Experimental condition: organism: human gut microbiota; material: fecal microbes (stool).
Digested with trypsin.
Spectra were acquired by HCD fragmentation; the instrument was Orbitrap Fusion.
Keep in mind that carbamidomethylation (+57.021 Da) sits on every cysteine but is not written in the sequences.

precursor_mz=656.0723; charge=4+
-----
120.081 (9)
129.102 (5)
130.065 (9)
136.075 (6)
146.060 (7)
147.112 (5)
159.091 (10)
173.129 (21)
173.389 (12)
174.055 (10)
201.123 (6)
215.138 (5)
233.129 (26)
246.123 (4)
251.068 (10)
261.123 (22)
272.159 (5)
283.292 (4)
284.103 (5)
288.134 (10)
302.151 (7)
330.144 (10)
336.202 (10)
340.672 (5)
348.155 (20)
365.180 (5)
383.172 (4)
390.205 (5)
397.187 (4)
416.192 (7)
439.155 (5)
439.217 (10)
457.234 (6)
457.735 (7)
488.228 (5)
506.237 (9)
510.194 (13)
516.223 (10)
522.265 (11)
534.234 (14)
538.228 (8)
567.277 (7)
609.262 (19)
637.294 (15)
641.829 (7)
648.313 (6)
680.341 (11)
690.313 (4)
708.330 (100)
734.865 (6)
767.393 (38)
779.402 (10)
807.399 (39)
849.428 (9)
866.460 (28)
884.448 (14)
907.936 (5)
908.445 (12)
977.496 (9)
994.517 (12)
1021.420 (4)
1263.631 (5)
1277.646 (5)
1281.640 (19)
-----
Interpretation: VVHGEDAVPYSWPW(kyn)QVSLQYEK
ID confidence: 75%
Close rivals: VVHGEDAVPYSW(kyn)PWQVSLQYEK (10%)
Too few site-determining ions to place the modification firmly.
Precursor neutral mass: 2620.260 Da
Assignments, assuming the first:
ion	m/z
y1-H2O	129.10
imm. Y	136.08
y1	147.11
imm. W	159.09
int(SL-CO)	173.13
int(SL)	201.12
int(PY-CO)	233.13
int(PY)	261.12
int(PW(kyn))	288.13
int(PYS-H2O)	330.14
b3	336.20
int(PYS)	348.16
int(PW(kyn)Q)	416.19
int(HGED)	439.16
y3	439.22
b5	522.27
int(PYSW)	534.23
y4	567.28
b6	637.29
b7-H2O	690.31
b7	708.33
y6	767.39
a8	779.40
b8	807.40
y7-NH3	849.43
y7	866.46
y14++	907.94
y8-NH3	977.50
y8	994.52
y10-H2O	1263.63
y10	1281.64